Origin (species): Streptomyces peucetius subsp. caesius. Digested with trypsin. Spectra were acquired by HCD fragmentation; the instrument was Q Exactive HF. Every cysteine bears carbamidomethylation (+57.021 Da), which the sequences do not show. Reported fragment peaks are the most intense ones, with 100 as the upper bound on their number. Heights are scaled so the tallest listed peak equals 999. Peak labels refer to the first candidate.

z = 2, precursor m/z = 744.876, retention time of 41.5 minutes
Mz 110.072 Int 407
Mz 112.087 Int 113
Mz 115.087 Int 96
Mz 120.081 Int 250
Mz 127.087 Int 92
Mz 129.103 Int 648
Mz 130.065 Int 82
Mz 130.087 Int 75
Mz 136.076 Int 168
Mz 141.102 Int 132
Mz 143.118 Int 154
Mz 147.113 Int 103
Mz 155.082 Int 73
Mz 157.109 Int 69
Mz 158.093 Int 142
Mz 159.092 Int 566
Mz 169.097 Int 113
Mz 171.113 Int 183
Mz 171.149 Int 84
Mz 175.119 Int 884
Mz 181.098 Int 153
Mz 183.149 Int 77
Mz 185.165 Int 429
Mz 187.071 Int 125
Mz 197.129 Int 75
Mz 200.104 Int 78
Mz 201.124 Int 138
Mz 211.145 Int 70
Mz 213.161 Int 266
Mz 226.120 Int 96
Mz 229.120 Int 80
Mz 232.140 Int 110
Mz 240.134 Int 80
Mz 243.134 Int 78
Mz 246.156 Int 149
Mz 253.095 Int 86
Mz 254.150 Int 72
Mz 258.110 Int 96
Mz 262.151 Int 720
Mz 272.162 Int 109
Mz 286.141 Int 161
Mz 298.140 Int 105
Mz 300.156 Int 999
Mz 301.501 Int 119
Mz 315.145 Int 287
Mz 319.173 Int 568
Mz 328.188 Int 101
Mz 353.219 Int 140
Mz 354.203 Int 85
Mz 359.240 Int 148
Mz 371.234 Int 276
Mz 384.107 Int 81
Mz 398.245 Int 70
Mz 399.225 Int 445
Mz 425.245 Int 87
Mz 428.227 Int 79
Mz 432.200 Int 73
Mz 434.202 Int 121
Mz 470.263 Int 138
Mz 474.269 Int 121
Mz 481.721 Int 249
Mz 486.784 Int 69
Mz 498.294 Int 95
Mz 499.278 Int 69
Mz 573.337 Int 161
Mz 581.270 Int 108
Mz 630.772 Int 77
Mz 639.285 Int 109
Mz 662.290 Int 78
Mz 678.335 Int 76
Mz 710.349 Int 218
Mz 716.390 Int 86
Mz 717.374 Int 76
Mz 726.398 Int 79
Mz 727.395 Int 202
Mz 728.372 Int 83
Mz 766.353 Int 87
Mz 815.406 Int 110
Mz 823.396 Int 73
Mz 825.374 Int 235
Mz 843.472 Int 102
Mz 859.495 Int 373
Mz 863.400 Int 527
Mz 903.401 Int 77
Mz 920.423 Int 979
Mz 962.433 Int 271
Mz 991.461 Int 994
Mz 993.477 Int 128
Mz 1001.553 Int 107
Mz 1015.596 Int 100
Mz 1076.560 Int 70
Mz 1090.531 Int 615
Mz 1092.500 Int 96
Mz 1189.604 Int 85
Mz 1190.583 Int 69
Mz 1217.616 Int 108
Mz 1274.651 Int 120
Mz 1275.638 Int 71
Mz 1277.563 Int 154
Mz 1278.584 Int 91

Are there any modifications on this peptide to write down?
No, none.

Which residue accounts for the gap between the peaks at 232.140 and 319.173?
gap=87.033; residue=serine (S); residue mass=87.032

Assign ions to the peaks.
175.12 y1, 232.14 y2, 319.17 y3, 434.20 y4, 581.27 y5, 766.35 y7, 863.40 y8, 432.20 y8²⁺, 920.42 y9, 991.46 y10, 1090.53 y11, 1189.60 y12, 187.07 b2, 300.16 b3, 399.23 b4, 498.29 b5, 157.11 y1-H2O, 158.09 y1-NH3, 903.40 y9-NH3, 272.16 a3, 226.12 int. AGP, 328.19 int. DLV, 112.09 Imm-R-NH3, 120.08 Imm-F

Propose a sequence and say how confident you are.
ADLVVAGPGQFDSGR
Est. probability: 99%
Alternatives: nothing close
Likely co-fragmented peptide: YERPLLASATDGVGTKVDIAR (3+), giving 246.16 y2, 359.24 y3, 474.27 y4, 573.34 y5, 843.47 b7, 1015.60 y10, 1217.62 b11